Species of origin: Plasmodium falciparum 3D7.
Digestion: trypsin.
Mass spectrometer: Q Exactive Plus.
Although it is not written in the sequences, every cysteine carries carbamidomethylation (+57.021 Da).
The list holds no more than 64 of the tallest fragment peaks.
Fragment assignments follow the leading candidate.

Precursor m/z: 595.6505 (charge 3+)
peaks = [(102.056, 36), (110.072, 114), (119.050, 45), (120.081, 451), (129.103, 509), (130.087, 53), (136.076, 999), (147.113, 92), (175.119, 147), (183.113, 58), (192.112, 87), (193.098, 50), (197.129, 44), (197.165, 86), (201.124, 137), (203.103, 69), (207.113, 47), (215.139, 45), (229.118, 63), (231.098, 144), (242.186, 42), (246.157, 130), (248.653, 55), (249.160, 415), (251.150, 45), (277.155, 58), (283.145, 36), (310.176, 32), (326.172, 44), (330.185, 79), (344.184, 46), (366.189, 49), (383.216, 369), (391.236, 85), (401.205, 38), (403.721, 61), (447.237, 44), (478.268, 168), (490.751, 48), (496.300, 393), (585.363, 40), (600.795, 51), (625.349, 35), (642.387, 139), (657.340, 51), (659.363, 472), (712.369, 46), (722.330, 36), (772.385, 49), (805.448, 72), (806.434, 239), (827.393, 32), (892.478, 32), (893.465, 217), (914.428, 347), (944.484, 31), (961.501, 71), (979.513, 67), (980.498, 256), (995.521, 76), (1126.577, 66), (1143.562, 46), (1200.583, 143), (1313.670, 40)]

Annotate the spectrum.
y1+ +R = 175.119, y2+ +A = 246.157, y3+ +H = 383.216, y3++ = 192.112, y4+ +I = 496.300, y4++ = 248.653, y5+ +Y = 659.363, y5++ = 330.185, y6+ +F = 806.434, y6++ = 403.721, y7+ +S = 893.465, y7++ = 447.237, y8+ +S = 980.498, y8++ = 490.751, y9+ +Y = 1143.562, y10+ +G = 1200.583, y10++ = 600.795, y11+ +L = 1313.670, y11++ = 657.340, y13++ +TE = 772.385, b2+ +KI = 242.186, b5+ +TEL = 585.363, b6+ +G = 642.387, b7+ +Y = 805.448, b8+ +S = 892.478, b9+ +S = 979.513, b10+ +F = 1126.577, y3-NH3+ = 366.189, b9-H2O+ = 961.501, int IT-H2O = 197.129, int TE-CO = 203.103, int IT = 215.139, int TE = 231.098, int YI-CO = 249.160, int IH = 251.150, int YI = 277.155, int ITE-H2O = 326.172, int ITE = 344.184, int TELG = 401.205, Imm-E = 102.056, Imm-H = 110.072, Imm-F = 120.081, Imm-Y = 136.076

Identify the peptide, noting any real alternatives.
KITELGYSSFYIHAR
Confidence in the match: 0.99